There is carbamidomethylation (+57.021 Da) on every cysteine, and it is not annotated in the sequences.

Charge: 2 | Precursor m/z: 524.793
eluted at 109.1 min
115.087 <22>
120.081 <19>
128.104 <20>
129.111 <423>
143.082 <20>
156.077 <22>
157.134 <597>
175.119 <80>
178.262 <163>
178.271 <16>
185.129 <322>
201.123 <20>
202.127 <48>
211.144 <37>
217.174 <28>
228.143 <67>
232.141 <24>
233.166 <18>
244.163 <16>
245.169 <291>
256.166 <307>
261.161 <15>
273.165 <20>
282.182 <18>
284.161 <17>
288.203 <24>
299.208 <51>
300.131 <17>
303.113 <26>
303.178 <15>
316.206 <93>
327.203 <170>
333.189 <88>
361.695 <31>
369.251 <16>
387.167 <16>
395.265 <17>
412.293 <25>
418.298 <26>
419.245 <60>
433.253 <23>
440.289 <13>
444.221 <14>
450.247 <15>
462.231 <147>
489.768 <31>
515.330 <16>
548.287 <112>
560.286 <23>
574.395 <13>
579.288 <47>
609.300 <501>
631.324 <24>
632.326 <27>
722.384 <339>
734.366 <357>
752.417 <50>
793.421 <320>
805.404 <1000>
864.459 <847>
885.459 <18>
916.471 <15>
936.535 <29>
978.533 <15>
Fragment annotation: 175.12 is y1 +R; 232.14 is y2 +G; 333.19 is y3 +T; 462.23 is y4 +E; 609.30 is y5 +F; 722.38 is y6 +L; 361.70 is y6++; 793.42 is y7 +A; 864.46 is y8 +A; 185.13 is b2 +AI; 256.17 is b3 +A; 327.20 is b4 +A; 440.29 is b5 +L; 444.22 is y4-H2O; 157.13 is a2; 299.21 is a4; 412.29 is a5; 115.09 is internal AA-CO; 143.08 is internal AA; 233.17 is internal LF-CO; 261.16 is internal LF; 369.25 is internal IAAL; 120.08 is imm F
Candidate sequences:
- AIAALFETGR	99%
Mods: none
Calculated monoisotopic mass: 1047.5713 Da
Intensity explained: 55%
Backbone bonds with an ion: 8 of 9
Protein: 2`-deoxycytidine 5`-triphosphate deaminase protein (dcd, Q2KCU3)
Measured neutral mass: 1047.571 Da

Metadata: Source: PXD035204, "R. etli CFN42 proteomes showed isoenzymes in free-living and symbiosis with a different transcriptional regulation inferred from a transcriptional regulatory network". Organism(s): Rhizobium etli CFN 42. Sample details: strain: CFN42; material: free-living cells; setting: free-living culture; time: 6 h growth; medium: minimal medium with ammonium chloride and succinate. Digestion was done with trypsin. The instrument was LTQ, and the fragmentation method was HCD.